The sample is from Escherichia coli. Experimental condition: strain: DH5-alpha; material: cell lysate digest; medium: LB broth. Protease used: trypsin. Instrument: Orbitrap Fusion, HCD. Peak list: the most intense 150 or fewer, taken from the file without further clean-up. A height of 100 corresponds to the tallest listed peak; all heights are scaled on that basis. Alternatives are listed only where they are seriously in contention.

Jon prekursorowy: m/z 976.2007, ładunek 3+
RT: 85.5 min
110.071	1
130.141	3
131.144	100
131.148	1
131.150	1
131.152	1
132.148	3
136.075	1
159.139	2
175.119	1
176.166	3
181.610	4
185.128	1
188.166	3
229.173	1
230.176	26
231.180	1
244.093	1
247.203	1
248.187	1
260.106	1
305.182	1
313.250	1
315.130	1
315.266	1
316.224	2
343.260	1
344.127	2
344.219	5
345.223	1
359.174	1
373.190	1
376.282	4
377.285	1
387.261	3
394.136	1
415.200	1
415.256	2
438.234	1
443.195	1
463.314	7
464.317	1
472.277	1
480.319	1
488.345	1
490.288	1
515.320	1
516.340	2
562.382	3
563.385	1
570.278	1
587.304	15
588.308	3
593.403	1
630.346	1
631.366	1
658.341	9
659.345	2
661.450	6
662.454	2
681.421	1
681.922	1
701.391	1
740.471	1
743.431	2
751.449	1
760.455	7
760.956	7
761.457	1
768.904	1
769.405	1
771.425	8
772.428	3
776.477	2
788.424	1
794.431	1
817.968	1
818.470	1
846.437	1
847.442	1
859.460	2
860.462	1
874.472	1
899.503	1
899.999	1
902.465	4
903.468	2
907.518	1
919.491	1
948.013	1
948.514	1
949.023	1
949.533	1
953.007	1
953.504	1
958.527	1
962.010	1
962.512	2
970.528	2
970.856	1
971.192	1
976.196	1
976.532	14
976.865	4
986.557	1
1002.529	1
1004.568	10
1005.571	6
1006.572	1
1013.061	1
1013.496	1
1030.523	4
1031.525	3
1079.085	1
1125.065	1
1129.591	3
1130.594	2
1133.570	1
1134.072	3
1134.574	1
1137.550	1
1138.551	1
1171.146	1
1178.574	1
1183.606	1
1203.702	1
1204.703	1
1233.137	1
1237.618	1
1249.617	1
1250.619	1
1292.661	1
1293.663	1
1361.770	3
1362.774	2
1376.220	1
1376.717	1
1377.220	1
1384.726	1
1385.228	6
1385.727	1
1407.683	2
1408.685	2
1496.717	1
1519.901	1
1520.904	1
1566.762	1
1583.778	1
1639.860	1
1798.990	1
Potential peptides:
1. [+229.1629]-NAGDAIMQVYDGTK[+229.1629]PMDVVSK[+229.1629] (firm)
Chemical formula: C119[13C]12H215N28[15N]3O39S2 | Calculated monoisotopic mass: 2925.5549 Da | Cleavages seen: 19 of 20 | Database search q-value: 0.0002 | From protein: 3'(2'),5'-bisphosphate nucleotidase CysQ (cysQ, P22255) | Protein positions: 11-31 | Species: Escherichia coli | Precursor neutral mass: 2925.580 Da
Peak annotations: 130.141 (tag reporter), 131.144 (tag reporter), 131.148 (tag reporter), 131.150 (tag reporter), 131.152 (tag reporter), 136.075 (imm(Y)), 185.128 (internal AI), 244.093 (internal AGD), 260.106 (internal MQ), 315.130 (internal AGDA), 316.224 (a1), 344.127 (internal PMD), 344.219 (b1), 345.223 (b1 iso1), 359.174 (internal MQV), 373.190 (internal IMQ), 376.282 (y1), 377.285 (y1 iso1), 387.261 (a2), 415.256 (b2), 443.195 (internal PMDV), 463.314 (y2), 464.317 (y2 iso1), 472.277 (b3), 516.340 (internal GTK[+229.1629]), 562.382 (y3), 563.385 (y3 iso1), 570.278 (b4-NH3), 587.304 (b4), 588.308 (b4 iso1), 630.346 (a5), 631.366 (internal DGTK[+229.1629]), 658.341 (b5), 659.345 (b5 iso1), 661.450 (y4), 662.454 (y4 iso1), 681.421 (y8 2+), 681.922 (y8 2+ iso1), 701.391 (internal K[+229.1629]PMD), 743.431 (a6), 751.449 (y10-H2O 2+), 760.455 (y10 2+), 760.956 (y10 2+ iso1), 761.457 (y10 2+ iso2), 771.425 (b6), 772.428 (b6 iso1), 776.477 (y5), 817.968 (y11 2+), 818.470 (y11 2+ iso1), 874.472 (a7), 899.503 (y12 2+), 899.999 (y12 2+ iso1), 902.465 (b7), 903.468 (b7 iso1), 907.518 (y6), 953.007 (b14-H2O 2+), 953.504 (b14-H2O 2+ iso1), 962.010 (b14 2+), 962.512 (b14 2+ iso1), 970.528 (precursor-NH3 3+), 970.856 (precursor-NH3 3+ iso1), 971.192 (precursor-NH3 3+ iso2), 976.196 (precursor 3+), 986.557 (y7-H2O), 1002.529 (a8), 1004.568 (y7), 1005.571 (y7 iso1), 1006.572 (y7 iso2), 1013.061 (y14 2+), 1013.496 (b8-NH3), 1030.523 (b8), 1031.525 (b8 iso1), 1125.065 (b17-NH3 2+), 1129.591 (b9), 1130.594 (b9 iso1), 1133.570 (b17 2+), 1134.072 (b17 2+ iso1), 1134.574 (b17 2+ iso2), 1292.661 (b10), 1293.663 (b10 iso1), 1407.683 (b11), 1408.685 (b11 iso1), 1519.901 (y10), 1520.904 (y10 iso1)